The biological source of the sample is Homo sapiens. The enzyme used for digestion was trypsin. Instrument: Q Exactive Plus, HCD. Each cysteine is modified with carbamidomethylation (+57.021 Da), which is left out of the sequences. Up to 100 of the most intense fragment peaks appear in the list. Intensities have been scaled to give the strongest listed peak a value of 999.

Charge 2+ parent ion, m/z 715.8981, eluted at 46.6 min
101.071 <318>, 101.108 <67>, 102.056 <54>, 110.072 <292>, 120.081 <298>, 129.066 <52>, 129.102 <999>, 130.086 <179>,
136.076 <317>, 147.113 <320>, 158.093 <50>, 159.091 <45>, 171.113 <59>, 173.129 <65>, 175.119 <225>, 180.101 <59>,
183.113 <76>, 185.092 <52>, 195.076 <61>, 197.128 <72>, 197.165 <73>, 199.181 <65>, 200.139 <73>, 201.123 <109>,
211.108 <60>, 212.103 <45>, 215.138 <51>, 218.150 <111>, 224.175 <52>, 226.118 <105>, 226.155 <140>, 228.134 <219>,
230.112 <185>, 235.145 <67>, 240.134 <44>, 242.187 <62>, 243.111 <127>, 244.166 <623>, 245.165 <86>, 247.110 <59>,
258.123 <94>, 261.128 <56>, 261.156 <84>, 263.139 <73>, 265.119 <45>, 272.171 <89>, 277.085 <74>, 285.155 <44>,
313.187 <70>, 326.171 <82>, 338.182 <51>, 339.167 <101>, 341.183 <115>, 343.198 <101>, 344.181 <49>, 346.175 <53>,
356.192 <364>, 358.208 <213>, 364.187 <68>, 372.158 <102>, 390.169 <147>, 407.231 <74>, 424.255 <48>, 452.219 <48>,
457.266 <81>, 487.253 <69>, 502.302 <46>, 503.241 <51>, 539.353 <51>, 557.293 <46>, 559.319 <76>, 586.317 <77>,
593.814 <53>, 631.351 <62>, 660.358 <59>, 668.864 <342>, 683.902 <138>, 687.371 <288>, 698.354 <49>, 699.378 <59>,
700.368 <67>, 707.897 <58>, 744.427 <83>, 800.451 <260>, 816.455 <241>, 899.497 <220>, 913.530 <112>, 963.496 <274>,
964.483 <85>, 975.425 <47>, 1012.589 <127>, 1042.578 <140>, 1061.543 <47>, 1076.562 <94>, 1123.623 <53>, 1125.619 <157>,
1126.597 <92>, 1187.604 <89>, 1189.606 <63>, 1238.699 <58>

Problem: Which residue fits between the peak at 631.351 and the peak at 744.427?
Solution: The distance between the peaks is 113.076, which fits the residue mass of leucine or isoleucine (L/I), 113.084.

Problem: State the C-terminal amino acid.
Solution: Residue: lysine (K).

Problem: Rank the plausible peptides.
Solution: KLM(ox)EIITVENPK
Estimated probability: 0.99
Lower-ranked matches: none

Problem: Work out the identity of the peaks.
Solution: 129.102 -> y(1)-18 | 244.166 -> y(2) | 147.113 -> y(1) | 687.371 -> y(6) | 800.451 -> y(7) | 358.208 -> y(3) | 130.086 -> y(1)-17 | 1125.619 -> y(10)-64 | 390.169 -> int LM(ox)E | 226.155 -> y(2)-18 | 1042.578 -> y(9) | 683.902 -> parent-64(2+) | 341.183 -> y(3)-17 | 913.530 -> y(8) | 372.158 -> int LM(ox)E-18 | 744.427 -> b(6) | 457.266 -> y(8)(2+) | 586.317 -> y(5) | 487.253 -> y(4) | 101.108 -> a(1) | 1189.606 -> y(10) | 242.187 -> b(2) | 631.351 -> b(5) | 1238.699 -> y(11)-64 | 102.056 -> Imm-E | 224.175 -> b(2)-18 | 344.181 -> y(6)(2+)

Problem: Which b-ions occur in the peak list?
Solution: b2, b5 and b6.